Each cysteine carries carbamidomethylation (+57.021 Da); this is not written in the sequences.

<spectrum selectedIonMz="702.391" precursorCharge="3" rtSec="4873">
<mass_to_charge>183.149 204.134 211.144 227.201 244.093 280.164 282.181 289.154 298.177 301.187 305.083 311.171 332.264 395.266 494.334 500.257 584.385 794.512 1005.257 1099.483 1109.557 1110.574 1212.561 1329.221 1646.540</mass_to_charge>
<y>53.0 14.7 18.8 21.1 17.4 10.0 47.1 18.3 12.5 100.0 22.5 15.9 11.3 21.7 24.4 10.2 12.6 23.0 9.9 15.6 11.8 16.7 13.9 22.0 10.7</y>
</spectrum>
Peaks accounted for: 204.13 [y2], 301.19 [y3], 794.51 [y8], 289.15 [b2], 1099.48 [b10], 1212.56 [b11], 282.18 [int. PLA], 395.27 [int. PLAL], 494.33 [int. PLALV]
Putative IDs:
* [+27.9949]-IFGPEM[+15.9949]HVSGIVPLALVPGK (doubtful)
Neutral mass: 2104.151 Da

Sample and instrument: Source species: Sordaria macrospora. The sample: genotype: wild type; medium: SWG medium. The enzyme used for digestion was trypsin. Peptides were fragmented with HCD and the spectra were recorded on Q Exactive HF.